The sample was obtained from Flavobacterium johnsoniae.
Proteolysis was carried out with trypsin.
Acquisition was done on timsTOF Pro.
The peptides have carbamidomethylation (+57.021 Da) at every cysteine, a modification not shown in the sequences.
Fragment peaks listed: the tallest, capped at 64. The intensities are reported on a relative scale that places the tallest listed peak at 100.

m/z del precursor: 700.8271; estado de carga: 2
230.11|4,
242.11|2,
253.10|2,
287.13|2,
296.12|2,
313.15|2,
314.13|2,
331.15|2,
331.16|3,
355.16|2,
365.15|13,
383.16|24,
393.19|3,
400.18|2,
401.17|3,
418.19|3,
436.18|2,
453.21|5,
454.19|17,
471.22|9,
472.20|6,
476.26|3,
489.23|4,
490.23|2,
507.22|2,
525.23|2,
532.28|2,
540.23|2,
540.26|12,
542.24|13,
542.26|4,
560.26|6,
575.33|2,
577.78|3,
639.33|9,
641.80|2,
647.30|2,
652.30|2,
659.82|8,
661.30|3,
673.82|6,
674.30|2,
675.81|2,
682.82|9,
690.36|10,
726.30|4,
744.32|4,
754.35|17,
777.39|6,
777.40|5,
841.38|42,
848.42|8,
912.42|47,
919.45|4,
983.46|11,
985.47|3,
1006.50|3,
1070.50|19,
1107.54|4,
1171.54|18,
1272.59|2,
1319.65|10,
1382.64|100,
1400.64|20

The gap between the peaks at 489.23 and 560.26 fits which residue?
Gap of 71.03 observed, consistent with residue mass 71.04 for alanine (A).

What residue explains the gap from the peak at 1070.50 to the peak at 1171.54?
Between the peaks lies a gap of 101.04, matching threonine (T), for which the residue mass is 101.05.

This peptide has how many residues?
Number of residues: 13.

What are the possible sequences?
QTTSAASDVFM[Oxidation]AR
Confidence in the match: near certain, 99%

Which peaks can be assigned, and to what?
{"y8": 912.42, "y7": 841.38, "prec": 1400.64, "y10": 1070.50, "y11": 1171.54, "y6": 754.35, "y4": 540.26, "y9": 983.46, "y6-CH4SO": 690.36, "y5": 639.33, "b5-H2O": 471.22, "y8-CH4SO": 848.42, "b6": 560.26, "b5-NH3": 472.20, "y7-CH4SO": 777.39, "b8-H2O": 744.32, "b6-H2O": 542.26, "b2": 230.11, "y11-CH4SO": 1107.54, "b5": 489.23, "y4-CH4SO": 476.26, "y10-CH4SO": 1006.50, "b3": 331.16, "b4": 418.19, "b4-NH3": 401.17, "y3": 393.19, "y5-CH4SO": 575.33, "b3-H2O": 313.15, "b7": 647.30, "y12": 1272.59, "b3-NH3": 314.13, "b4-H2O": 400.18}

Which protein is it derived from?
TonB-dependent receptor (BKM63_07250, A0A1J7BVF0), residues 852 to 864 (not unique: other genes encoding it, 1).

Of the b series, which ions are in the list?
b2, b3, b4, b5, b6 and b7.

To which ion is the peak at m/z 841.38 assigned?
Ion y7 is the peak at m/z 841.38: the last 7 residues (SDVFMAR), charge 1+.